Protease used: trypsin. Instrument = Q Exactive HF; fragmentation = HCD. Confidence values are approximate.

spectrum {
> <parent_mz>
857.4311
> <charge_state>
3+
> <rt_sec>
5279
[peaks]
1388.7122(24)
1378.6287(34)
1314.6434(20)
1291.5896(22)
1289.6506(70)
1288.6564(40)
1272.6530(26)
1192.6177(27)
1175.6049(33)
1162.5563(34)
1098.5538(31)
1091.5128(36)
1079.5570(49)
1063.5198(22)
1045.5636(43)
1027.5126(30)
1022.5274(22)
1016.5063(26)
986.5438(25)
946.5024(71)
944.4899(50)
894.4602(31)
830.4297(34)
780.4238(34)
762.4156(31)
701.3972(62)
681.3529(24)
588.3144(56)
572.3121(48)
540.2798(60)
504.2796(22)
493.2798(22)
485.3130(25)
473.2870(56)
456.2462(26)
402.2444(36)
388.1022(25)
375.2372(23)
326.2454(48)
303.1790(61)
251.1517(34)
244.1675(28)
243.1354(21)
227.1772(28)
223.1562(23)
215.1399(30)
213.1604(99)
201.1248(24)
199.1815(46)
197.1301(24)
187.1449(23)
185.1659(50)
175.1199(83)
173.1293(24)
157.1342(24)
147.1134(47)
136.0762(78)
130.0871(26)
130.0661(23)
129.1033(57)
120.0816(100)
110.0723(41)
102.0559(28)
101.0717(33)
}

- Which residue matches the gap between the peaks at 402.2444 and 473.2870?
  Gap of 71.0426 observed, consistent with residue mass 71.0371 for alanine (A).

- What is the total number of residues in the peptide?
  Length: 23 residues.

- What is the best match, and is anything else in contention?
  HLLESTVNQGLSEAM[Oxidation]NELDAVQR
Confidence: very strong

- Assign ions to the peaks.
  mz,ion
101.0717,imm(Q)
102.0559,imm(E)
110.0723,imm(H)
173.1293,int(TV-CO)
175.1199,y1
199.1815,int(LL-CO)
201.1248,int(TV)
215.1399,int(LE-CO)
223.1562,a2
227.1772,int(LL)
243.1354,int(LE)
251.1517,b2
303.1790,y2
402.2444,y3
473.2870,y4
493.2798,b4
540.2798,b10²⁺
588.3144,y5
681.3529,b6
701.3972,y6
762.4156,b7-H2O
780.4238,b7
830.4297,y7
894.4602,b8
944.4899,y8
1022.5274,b9
1079.5570,b10
1091.5128,y9
1098.5538,y10-CH4SO
1162.5563,y10
1175.6049,b11-NH3
1192.6177,b11
1291.5896,y11
1378.6287,y12